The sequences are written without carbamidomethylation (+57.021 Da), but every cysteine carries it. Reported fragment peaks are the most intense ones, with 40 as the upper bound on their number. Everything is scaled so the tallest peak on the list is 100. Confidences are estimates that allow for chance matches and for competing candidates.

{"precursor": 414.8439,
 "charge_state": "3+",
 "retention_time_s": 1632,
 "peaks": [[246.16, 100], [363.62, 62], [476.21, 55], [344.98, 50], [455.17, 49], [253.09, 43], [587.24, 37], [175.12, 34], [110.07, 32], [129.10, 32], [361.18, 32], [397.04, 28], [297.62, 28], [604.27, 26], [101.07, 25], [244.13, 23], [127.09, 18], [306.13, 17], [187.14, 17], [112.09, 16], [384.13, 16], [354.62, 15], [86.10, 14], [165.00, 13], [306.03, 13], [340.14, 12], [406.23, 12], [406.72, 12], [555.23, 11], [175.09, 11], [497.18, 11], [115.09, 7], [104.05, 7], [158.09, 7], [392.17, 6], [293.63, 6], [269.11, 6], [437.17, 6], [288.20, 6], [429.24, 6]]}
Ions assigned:
175.12	y1 +R
246.16	y2 +A
361.18	y3 +D
476.21	y4 +D
604.27	y5 +Q
340.14	b3 +AMH
455.17	b4 +D
158.09	y1-NH3
587.24	y5-NH3
293.63	y5-H2O^2
437.17	b4-H2O
175.09	a2
253.09	internal HD
269.11	internal MH
384.13	internal MHD
101.07	imm. Q
104.05	imm. M
110.07	imm. H
112.09	imm. R-NH3
Candidate sequences:
  AMHDPSQDDAR 0.99
Calculated monoisotopic mass: 1241.5095 Da
Intensity explained: 56%
Backbone bonds with an ion: 7 of 10
From protein: Succinate--CoA ligase [ADP-forming] subunit beta (sucC, P53593)
Protein positions: 231-241
Taxon: Pseudomonas aeruginosa
Residues whose order the peaks leave open: A1-H3, P5-S6

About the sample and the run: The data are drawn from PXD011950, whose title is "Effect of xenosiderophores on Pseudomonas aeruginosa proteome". The sample derives from Pseudomonas aeruginosa PAO1. Recorded for this sample: strain: PAO1; material: cell lysate; medium: iron-starvation medium. Cleavage enzyme: trypsin. Run on Q Exactive.